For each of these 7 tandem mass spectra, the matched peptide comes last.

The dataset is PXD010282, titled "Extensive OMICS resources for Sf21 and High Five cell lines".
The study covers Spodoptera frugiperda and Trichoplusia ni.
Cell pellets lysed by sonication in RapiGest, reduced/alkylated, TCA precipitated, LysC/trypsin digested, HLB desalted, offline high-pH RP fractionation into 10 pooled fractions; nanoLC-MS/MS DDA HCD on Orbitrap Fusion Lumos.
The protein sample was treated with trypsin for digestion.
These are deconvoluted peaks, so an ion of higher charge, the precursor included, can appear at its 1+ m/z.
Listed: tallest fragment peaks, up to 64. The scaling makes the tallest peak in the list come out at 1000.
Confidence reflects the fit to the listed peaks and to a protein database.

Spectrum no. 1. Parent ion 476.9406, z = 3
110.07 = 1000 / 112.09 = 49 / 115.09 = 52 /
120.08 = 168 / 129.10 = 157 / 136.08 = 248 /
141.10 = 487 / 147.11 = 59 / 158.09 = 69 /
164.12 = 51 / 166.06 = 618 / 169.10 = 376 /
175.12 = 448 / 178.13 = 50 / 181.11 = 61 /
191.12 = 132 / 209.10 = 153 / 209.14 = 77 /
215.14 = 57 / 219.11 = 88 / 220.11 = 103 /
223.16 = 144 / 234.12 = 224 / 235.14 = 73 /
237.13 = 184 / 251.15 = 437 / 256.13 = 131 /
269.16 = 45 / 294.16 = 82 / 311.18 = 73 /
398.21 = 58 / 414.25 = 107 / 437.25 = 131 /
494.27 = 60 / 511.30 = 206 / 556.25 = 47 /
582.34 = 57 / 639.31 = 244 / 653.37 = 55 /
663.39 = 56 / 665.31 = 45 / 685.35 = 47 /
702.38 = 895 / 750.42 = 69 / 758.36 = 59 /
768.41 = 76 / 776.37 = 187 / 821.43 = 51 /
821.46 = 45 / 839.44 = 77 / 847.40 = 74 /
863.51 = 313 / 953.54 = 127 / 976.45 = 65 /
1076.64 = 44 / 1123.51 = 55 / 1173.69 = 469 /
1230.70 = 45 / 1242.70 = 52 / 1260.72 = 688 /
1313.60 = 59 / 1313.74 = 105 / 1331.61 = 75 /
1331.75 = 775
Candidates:
* PASPGRPLAAPPAAR	confident
Precursor error: +0.2 ppm
Matched intensity: 41%
Protein's organism: Spodoptera frugiperda
Interpreted peaks:
110.07 = 1000 [?] / 112.09 = 49 [imm R-NH3] / 115.09 = 52 [?] /
120.08 = 168 [?] / 129.10 = 157 [?] / 136.08 = 248 [?] /
141.10 = 487 [a2] / 147.11 = 59 [?] / 158.09 = 69 [y1-NH3] /
164.12 = 51 [?] / 166.06 = 618 [?] / 169.10 = 376 [b2] /
175.12 = 448 [y1] / 178.13 = 50 [?] / 181.11 = 61 [?] /
191.12 = 132 [?] / 209.10 = 153 [?] / 209.14 = 77 [?] /
215.14 = 57 [?] / 219.11 = 88 [?] / 220.11 = 103 [?] /
223.16 = 144 [?] / 234.12 = 224 [?] / 235.14 = 73 [?] /
237.13 = 184 [?] / 251.15 = 437 [?] / 256.13 = 131 [b3] /
269.16 = 45 [?] / 294.16 = 82 [?] / 311.18 = 73 [internal-PGR] /
398.21 = 58 [internal-SPGR] / 414.25 = 107 [y4] / 437.25 = 131 [?] /
494.27 = 60 [y5-NH3] / 511.30 = 206 [y5] / 556.25 = 47 [?] /
582.34 = 57 [y6] / 639.31 = 244 [?] / 653.37 = 55 [y7] /
663.39 = 56 [?] / 665.31 = 45 [?] / 685.35 = 47 [?] /
702.38 = 895 [?] / 750.42 = 69 [?] / 758.36 = 59 [?] /
768.41 = 76 [?] / 776.37 = 187 [?] / 821.43 = 51 [?] /
821.46 = 45 [?] / 839.44 = 77 [?] / 847.40 = 74 [?] /
863.51 = 313 [y9] / 953.54 = 127 [?] / 976.45 = 65 [?] /
1076.64 = 44 [y11] / 1123.51 = 55 [?] / 1173.69 = 469 [y12] /
1230.70 = 45 [?] / 1242.70 = 52 [y13-H2O] / 1260.72 = 688 [y13] /
1313.60 = 59 [?] / 1313.74 = 105 [y14-H2O] / 1331.61 = 75 [?] /
1331.75 = 775 [y14]

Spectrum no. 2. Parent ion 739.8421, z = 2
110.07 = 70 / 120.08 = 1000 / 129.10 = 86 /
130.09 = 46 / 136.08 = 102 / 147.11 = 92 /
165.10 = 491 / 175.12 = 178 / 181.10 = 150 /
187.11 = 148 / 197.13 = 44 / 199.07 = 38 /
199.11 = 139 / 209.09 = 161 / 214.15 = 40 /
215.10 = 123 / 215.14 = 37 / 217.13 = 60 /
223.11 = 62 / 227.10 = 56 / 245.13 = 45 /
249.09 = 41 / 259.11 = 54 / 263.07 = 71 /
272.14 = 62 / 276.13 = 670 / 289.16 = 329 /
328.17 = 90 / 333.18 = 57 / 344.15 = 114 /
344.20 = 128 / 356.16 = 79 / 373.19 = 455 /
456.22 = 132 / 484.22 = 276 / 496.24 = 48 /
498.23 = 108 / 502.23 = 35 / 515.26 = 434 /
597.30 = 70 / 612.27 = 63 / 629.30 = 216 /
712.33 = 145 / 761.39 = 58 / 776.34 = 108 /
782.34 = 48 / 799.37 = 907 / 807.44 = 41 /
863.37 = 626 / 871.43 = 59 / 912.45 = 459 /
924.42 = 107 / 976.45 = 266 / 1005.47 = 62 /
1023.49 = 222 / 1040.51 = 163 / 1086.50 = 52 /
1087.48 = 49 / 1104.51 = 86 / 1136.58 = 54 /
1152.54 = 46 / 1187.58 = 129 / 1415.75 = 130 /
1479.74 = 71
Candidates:
* EPFQISM(+15.99)NPENR isolated at M+1	confident
Matched intensity: 70%
Interpreted peaks:
110.07 = 70 [?] / 120.08 = 1000 [imm F] / 129.10 = 86 [?] /
130.09 = 46 [?] / 136.08 = 102 [?] / 147.11 = 92 [?] /
165.10 = 491 [?] / 175.12 = 178 [y1] / 181.10 = 150 [?] /
187.11 = 148 [?] / 197.13 = 44 [?] / 199.07 = 38 [?] /
199.11 = 139 [a2] / 209.09 = 161 [b2-H2O] / 214.15 = 40 [?] /
215.10 = 123 [?] / 215.14 = 37 [?] / 217.13 = 60 [internal-PF-CO] /
223.11 = 62 [?] / 227.10 = 56 [b2] / 245.13 = 45 [internal-PF] /
249.09 = 41 [?] / 259.11 = 54 [?] / 263.07 = 71 [?] /
272.14 = 62 [y2-NH3] / 276.13 = 670 [internal-FQ] / 289.16 = 329 [y2] /
328.17 = 90 [?] / 333.18 = 57 [?] / 344.15 = 114 [?] /
344.20 = 128 [?] / 356.16 = 79 [b3-H2O] / 373.19 = 455 [internal-PFQ] /
456.22 = 132 [?] / 484.22 = 276 [b4-H2O] / 496.24 = 48 [?] /
498.23 = 108 [y4-NH3] / 502.23 = 35 [b4] / 515.26 = 434 [y4] /
597.30 = 70 [b5-H2O] / 612.27 = 63 [y5-NH3] / 629.30 = 216 [y5] /
712.33 = 145 [y6-CH4SO] / 761.39 = 58 [?] / 776.34 = 108 [y6] /
782.34 = 48 [?] / 799.37 = 907 [y7-CH4SO] / 807.44 = 41 [?] /
863.37 = 626 [y7] / 871.43 = 59 [?] / 912.45 = 459 [y8-CH4SO] /
924.42 = 107 [?] / 976.45 = 266 [y8] / 1005.47 = 62 [?] /
1023.49 = 222 [?] / 1040.51 = 163 [y9-CH4SO] / 1086.50 = 52 [y9-H2O] /
1087.48 = 49 [y9-NH3] / 1104.51 = 86 [y9] / 1136.58 = 54 [?] /
1152.54 = 46 [?] / 1187.58 = 129 [y10-CH4SO] / 1415.75 = 130 [?] /
1479.74 = 71 [?]

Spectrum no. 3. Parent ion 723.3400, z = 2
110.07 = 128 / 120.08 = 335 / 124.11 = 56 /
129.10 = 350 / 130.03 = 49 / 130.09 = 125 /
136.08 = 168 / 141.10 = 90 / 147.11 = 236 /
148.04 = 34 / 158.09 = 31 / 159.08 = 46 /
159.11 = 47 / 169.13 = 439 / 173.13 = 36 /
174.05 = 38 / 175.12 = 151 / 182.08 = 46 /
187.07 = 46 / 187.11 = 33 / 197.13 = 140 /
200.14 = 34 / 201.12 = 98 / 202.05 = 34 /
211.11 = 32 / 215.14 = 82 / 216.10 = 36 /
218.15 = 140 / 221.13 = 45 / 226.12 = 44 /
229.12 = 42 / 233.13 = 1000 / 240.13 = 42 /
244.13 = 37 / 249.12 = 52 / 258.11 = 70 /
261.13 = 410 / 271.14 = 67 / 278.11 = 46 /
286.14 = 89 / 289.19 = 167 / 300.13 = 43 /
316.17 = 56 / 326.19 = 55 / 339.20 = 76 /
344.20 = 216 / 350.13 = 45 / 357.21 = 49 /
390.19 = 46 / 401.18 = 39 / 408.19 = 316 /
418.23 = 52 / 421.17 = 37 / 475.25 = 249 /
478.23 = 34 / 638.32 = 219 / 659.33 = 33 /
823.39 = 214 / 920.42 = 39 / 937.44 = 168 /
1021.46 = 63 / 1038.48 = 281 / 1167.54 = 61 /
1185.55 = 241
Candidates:
* M(+15.99)LFTNGQYGEAAK	confident
Precursor error: -0.2 ppm
Matched intensity: 74%
Interpreted peaks:
110.07 = 128 [?] / 120.08 = 335 [imm F] / 124.11 = 56 [?] /
129.10 = 350 [y1-H2O] / 130.03 = 49 [?] / 130.09 = 125 [y1-NH3] /
136.08 = 168 [imm Y] / 141.10 = 90 [?] / 147.11 = 236 [y1] /
148.04 = 34 [?] / 158.09 = 31 [?] / 159.08 = 46 [internal-GE-CO] /
159.11 = 47 [?] / 169.13 = 439 [?] / 173.13 = 36 [?] /
174.05 = 38 [?] / 175.12 = 151 [?] / 182.08 = 46 [?] /
187.07 = 46 [internal-GE] / 187.11 = 33 [?] / 197.13 = 140 [b2-CH4SO] /
200.14 = 34 [y2-H2O] / 201.12 = 98 [y2-NH3] / 202.05 = 34 [?] /
211.11 = 32 [?] / 215.14 = 82 [?] / 216.10 = 36 [internal-TN] /
218.15 = 140 [y2] / 221.13 = 45 [internal-FT-CO] / 226.12 = 44 [?] /
229.12 = 42 [?] / 233.13 = 1000 [a2] / 240.13 = 42 [?] /
244.13 = 37 [?] / 249.12 = 52 [internal-FT] / 258.11 = 70 [internal-GEA] /
261.13 = 410 [b2] / 271.14 = 67 [?] / 278.11 = 46 [?] /
286.14 = 89 [?] / 289.19 = 167 [y3] / 300.13 = 43 [internal-NGQ] /
316.17 = 56 [?] / 326.19 = 55 [?] / 339.20 = 76 [?] /
344.20 = 216 [b3-CH4SO] / 350.13 = 45 [internal-YGE] / 357.21 = 49 [?] /
390.19 = 46 [?] / 401.18 = 39 [internal-TNGQ] / 408.19 = 316 [b3] /
418.23 = 52 [y4] / 421.17 = 37 [internal-YGEA] / 475.25 = 249 [y5] /
478.23 = 34 [?] / 638.32 = 219 [y6] / 659.33 = 33 [?] /
823.39 = 214 [y8] / 920.42 = 39 [y9-NH3] / 937.44 = 168 [y9] /
1021.46 = 63 [y10-NH3] / 1038.48 = 281 [y10] / 1167.54 = 61 [y11-H2O] /
1185.55 = 241 [y11]

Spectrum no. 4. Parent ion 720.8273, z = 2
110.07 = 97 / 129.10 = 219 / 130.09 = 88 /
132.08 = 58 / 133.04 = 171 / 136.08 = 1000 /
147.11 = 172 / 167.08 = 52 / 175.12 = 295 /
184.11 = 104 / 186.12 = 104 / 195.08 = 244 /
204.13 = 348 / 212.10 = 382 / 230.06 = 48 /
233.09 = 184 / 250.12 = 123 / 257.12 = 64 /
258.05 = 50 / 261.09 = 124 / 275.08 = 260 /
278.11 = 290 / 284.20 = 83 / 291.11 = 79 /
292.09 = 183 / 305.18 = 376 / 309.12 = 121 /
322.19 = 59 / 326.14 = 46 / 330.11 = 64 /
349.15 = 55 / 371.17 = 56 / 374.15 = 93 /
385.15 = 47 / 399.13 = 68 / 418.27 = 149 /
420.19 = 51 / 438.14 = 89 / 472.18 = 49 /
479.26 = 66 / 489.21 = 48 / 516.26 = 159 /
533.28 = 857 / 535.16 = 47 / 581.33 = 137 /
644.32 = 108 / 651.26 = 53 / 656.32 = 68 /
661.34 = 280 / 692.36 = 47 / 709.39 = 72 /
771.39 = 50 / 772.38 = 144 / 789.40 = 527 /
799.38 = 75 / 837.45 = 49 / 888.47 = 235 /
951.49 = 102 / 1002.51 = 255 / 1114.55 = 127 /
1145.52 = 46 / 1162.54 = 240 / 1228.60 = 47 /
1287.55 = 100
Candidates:
* YNC(+57.02)NVQQPNFR isolated at M+1	confident
Matched intensity: 60%
Interpreted peaks:
110.07 = 97 [?] / 129.10 = 219 [?] / 130.09 = 88 [?] /
132.08 = 58 [?] / 133.04 = 171 [imm C(cam)] / 136.08 = 1000 [imm Y] /
147.11 = 172 [?] / 167.08 = 52 [?] / 175.12 = 295 [y1] /
184.11 = 104 [internal-PN-CO] / 186.12 = 104 [?] / 195.08 = 244 [?] /
204.13 = 348 [?] / 212.10 = 382 [internal-PN] / 230.06 = 48 [?] /
233.09 = 184 [?] / 250.12 = 123 [a2] / 257.12 = 64 [internal-QQ] /
258.05 = 50 [?] / 261.09 = 124 [b2-NH3] / 275.08 = 260 [internal-NC(+57.02)] /
278.11 = 290 [b2] / 284.20 = 83 [?] / 291.11 = 79 [?] /
292.09 = 183 [?] / 305.18 = 376 [?] / 309.12 = 121 [?] /
322.19 = 59 [y2] / 326.14 = 46 [?] / 330.11 = 64 [?] /
349.15 = 55 [?] / 371.17 = 56 [?] / 374.15 = 93 [internal-C(+57.02)NV] /
385.15 = 47 [?] / 399.13 = 68 [?] / 418.27 = 149 [?] /
420.19 = 51 [?] / 438.14 = 89 [b3] / 472.18 = 49 [?] /
479.26 = 66 [?] / 489.21 = 48 [?] / 516.26 = 159 [y4-NH3] /
533.28 = 857 [y4] / 535.16 = 47 [b4-NH3] / 581.33 = 137 [?] /
644.32 = 108 [y5-NH3] / 651.26 = 53 [b5] / 656.32 = 68 [?] /
661.34 = 280 [y5] / 692.36 = 47 [?] / 709.39 = 72 [?] /
771.39 = 50 [?] / 772.38 = 144 [y6-NH3] / 789.40 = 527 [y6] /
799.38 = 75 [?] / 837.45 = 49 [?] / 888.47 = 235 [y7] /
951.49 = 102 [?] / 1002.51 = 255 [y8] / 1114.55 = 127 [?] /
1145.52 = 46 [y9-NH3] / 1162.54 = 240 [y9] / 1228.60 = 47 [?] /
1287.55 = 100 [?]

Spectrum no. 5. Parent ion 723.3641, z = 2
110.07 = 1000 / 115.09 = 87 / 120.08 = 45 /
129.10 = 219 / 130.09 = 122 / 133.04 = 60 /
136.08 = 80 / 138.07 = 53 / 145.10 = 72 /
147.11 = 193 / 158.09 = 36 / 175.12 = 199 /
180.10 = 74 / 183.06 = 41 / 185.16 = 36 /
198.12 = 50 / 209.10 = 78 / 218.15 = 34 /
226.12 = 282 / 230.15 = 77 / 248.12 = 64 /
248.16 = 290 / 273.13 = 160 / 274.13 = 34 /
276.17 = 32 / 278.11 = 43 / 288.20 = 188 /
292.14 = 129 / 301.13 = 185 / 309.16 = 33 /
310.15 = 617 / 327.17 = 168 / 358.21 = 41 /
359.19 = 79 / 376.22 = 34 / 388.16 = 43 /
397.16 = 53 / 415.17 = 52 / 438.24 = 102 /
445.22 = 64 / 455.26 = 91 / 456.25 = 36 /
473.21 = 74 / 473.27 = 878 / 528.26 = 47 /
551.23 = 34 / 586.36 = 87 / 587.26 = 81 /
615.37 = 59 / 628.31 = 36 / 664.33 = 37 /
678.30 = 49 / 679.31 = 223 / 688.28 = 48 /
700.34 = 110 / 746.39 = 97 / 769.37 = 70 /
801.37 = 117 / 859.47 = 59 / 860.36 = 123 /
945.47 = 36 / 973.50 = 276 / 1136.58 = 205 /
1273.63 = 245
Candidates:
* TAHYNLC(+57.02)LPQTK	confident
Precursor error: +0.3 ppm
Matched intensity: 75%
Interpreted peaks:
110.07 = 1000 [imm H] / 115.09 = 87 [?] / 120.08 = 45 [?] /
129.10 = 219 [y1-H2O] / 130.09 = 122 [y1-NH3] / 133.04 = 60 [imm C(cam)] /
136.08 = 80 [imm Y] / 138.07 = 53 [?] / 145.10 = 72 [a2] /
147.11 = 193 [y1] / 158.09 = 36 [?] / 175.12 = 199 [?] /
180.10 = 74 [?] / 183.06 = 41 [?] / 185.16 = 36 [?] /
198.12 = 50 [internal-PQ-CO] / 209.10 = 78 [internal-AH] / 218.15 = 34 [?] /
226.12 = 282 [internal-PQ] / 230.15 = 77 [y2-H2O] / 248.12 = 64 [?] /
248.16 = 290 [y2] / 273.13 = 160 [internal-HY-CO] / 274.13 = 34 [?] /
276.17 = 32 [?] / 278.11 = 43 [internal-YN] / 288.20 = 188 [?] /
292.14 = 129 [b3-H2O] / 301.13 = 185 [internal-HY] / 309.16 = 33 [internal-PQT-H2O] /
310.15 = 617 [b3] / 327.17 = 168 [internal-PQT] / 358.21 = 41 [y3-H2O] /
359.19 = 79 [y3-NH3] / 376.22 = 34 [y3] / 388.16 = 43 [internal-NLC(+57.02)] /
397.16 = 53 [?] / 415.17 = 52 [internal-HYN] / 438.24 = 102 [?] /
445.22 = 64 [a4] / 455.26 = 91 [y4-H2O] / 456.25 = 36 [?] /
473.21 = 74 [b4] / 473.27 = 878 [y4] / 528.26 = 47 [internal-HYNL] /
551.23 = 34 [internal-YNLC(+57.02)] / 586.36 = 87 [y5] / 587.26 = 81 [b5] /
615.37 = 59 [?] / 628.31 = 36 [y10-H2O^2] / 664.33 = 37 [y11-NH3^2] /
678.30 = 49 [?] / 679.31 = 223 [?] / 688.28 = 48 [?] /
700.34 = 110 [b6] / 746.39 = 97 [y6] / 769.37 = 70 [?] /
801.37 = 117 [?] / 859.47 = 59 [y7] / 860.36 = 123 [?] /
945.47 = 36 [?] / 973.50 = 276 [?] / 1136.58 = 205 [y9] /
1273.63 = 245 [y10]

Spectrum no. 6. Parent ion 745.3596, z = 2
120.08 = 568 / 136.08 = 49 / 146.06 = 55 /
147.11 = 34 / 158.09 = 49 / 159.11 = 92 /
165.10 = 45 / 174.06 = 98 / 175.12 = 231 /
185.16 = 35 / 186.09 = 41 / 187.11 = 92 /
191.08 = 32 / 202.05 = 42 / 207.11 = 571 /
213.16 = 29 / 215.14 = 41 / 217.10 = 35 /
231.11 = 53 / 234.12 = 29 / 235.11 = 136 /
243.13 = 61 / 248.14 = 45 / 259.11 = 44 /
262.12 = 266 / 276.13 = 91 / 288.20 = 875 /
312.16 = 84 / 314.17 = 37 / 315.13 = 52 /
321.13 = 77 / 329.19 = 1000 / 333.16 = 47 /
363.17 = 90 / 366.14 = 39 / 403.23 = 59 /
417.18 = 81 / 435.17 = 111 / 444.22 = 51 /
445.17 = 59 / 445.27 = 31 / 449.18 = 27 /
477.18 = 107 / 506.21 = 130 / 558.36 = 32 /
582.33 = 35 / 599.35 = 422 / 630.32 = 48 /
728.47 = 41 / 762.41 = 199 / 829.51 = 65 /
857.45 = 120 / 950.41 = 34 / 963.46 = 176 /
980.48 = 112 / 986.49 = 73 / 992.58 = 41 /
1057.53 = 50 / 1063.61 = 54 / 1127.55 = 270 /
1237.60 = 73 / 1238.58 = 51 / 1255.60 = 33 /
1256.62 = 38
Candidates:
* SFQFW(+31.99)YPVDLR	probable
Precursor error: +0.6 ppm
Matched intensity: 55%
Interpreted peaks:
120.08 = 568 [imm F] / 136.08 = 49 [imm Y] / 146.06 = 55 [?] /
147.11 = 34 [?] / 158.09 = 49 [y1-NH3] / 159.11 = 92 [?] /
165.10 = 45 [?] / 174.06 = 98 [?] / 175.12 = 231 [y1] /
185.16 = 35 [?] / 186.09 = 41 [?] / 187.11 = 92 [?] /
191.08 = 32 [?] / 202.05 = 42 [?] / 207.11 = 571 [a2] /
213.16 = 29 [?] / 215.14 = 41 [?] / 217.10 = 35 [b2-H2O] /
231.11 = 53 [?] / 234.12 = 29 [?] / 235.11 = 136 [b2] /
243.13 = 61 [?] / 248.14 = 45 [internal-FQ-CO] / 259.11 = 44 [?] /
262.12 = 266 [?] / 276.13 = 91 [internal-FQ] / 288.20 = 875 [y2] /
312.16 = 84 [?] / 314.17 = 37 [?] / 315.13 = 52 [?] /
321.13 = 77 [?] / 329.19 = 1000 [?] / 333.16 = 47 [?] /
363.17 = 90 [b3] / 366.14 = 39 [internal-FW(+31.99)] / 403.23 = 59 [y3] /
417.18 = 81 [?] / 435.17 = 111 [?] / 444.22 = 51 [?] /
445.17 = 59 [?] / 445.27 = 31 [?] / 449.18 = 27 [?] /
477.18 = 107 [?] / 506.21 = 130 [?] / 558.36 = 32 [?] /
582.33 = 35 [y5-NH3] / 599.35 = 422 [y5] / 630.32 = 48 [?] /
728.47 = 41 [?] / 762.41 = 199 [y6] / 829.51 = 65 [?] /
857.45 = 120 [?] / 950.41 = 34 [?] / 963.46 = 176 [y7-NH3] /
980.48 = 112 [y7] / 986.49 = 73 [?] / 992.58 = 41 [?] /
1057.53 = 50 [?] / 1063.61 = 54 [?] / 1127.55 = 270 [y8] /
1237.60 = 73 [y9-H2O] / 1238.58 = 51 [y9-NH3] / 1255.60 = 33 [y9] /
1256.62 = 38 [y9 iso1]

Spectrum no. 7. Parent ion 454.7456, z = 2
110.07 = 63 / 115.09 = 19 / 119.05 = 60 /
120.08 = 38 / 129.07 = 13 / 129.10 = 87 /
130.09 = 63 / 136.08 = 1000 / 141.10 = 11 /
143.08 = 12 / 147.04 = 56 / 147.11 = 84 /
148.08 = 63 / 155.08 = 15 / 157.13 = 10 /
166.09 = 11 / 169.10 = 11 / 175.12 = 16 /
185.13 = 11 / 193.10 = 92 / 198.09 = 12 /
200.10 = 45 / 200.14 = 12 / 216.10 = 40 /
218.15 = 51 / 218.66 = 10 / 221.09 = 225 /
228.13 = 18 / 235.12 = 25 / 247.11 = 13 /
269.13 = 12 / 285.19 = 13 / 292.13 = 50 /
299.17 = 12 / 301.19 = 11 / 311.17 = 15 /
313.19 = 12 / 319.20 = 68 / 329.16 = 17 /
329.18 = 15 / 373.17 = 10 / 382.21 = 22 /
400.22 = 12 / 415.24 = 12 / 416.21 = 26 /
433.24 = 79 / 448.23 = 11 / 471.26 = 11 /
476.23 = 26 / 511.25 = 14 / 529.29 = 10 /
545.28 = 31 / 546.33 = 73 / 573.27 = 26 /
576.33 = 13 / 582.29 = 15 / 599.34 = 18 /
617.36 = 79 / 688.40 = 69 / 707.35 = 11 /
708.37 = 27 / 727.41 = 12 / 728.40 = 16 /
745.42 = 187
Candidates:
* YGAALNTAK	confident
Precursor error: +0.3 ppm
Matched intensity: 79%
Interpreted peaks:
110.07 = 63 [?] / 115.09 = 19 [internal-AA-CO] / 119.05 = 60 [?] /
120.08 = 38 [?] / 129.07 = 13 [internal-GA] / 129.10 = 87 [y1-H2O] /
130.09 = 63 [y1-NH3] / 136.08 = 1000 [imm Y] / 141.10 = 11 [?] /
143.08 = 12 [internal-AA] / 147.04 = 56 [?] / 147.11 = 84 [y1] /
148.08 = 63 [?] / 155.08 = 15 [?] / 157.13 = 10 [internal-AL-CO] /
166.09 = 11 [?] / 169.10 = 11 [?] / 175.12 = 16 [?] /
185.13 = 11 [internal-AL] / 193.10 = 92 [a2] / 198.09 = 12 [internal-NT-H2O] /
200.10 = 45 [internal-GAA] / 200.14 = 12 [y2-H2O] / 216.10 = 40 [internal-NT] /
218.15 = 51 [y2] / 218.66 = 10 [?] / 221.09 = 225 [b2] /
228.13 = 18 [internal-LN] / 235.12 = 25 [?] / 247.11 = 13 [?] /
269.13 = 12 [?] / 285.19 = 13 [?] / 292.13 = 50 [b3] /
299.17 = 12 [internal-ALN] / 301.19 = 11 [y3-H2O] / 311.17 = 15 [internal-LNT-H2O] /
313.19 = 12 [internal-GAAL] / 319.20 = 68 [y3] / 329.16 = 17 [?] /
329.18 = 15 [internal-LNT] / 373.17 = 10 [?] / 382.21 = 22 [?] /
400.22 = 12 [internal-ALNT] / 415.24 = 12 [?] / 416.21 = 26 [y4-NH3] /
433.24 = 79 [y4] / 448.23 = 11 [?] / 471.26 = 11 [?] /
476.23 = 26 [?] / 511.25 = 14 [?] / 529.29 = 10 [?] /
545.28 = 31 [?] / 546.33 = 73 [y5] / 573.27 = 26 [b6-NH3] /
576.33 = 13 [?] / 582.29 = 15 [?] / 599.34 = 18 [?] /
617.36 = 79 [y6] / 688.40 = 69 [y7] / 707.35 = 11 [?] /
708.37 = 27 [?] / 727.41 = 12 [y8-H2O] / 728.40 = 16 [y8-NH3] /
745.42 = 187 [y8]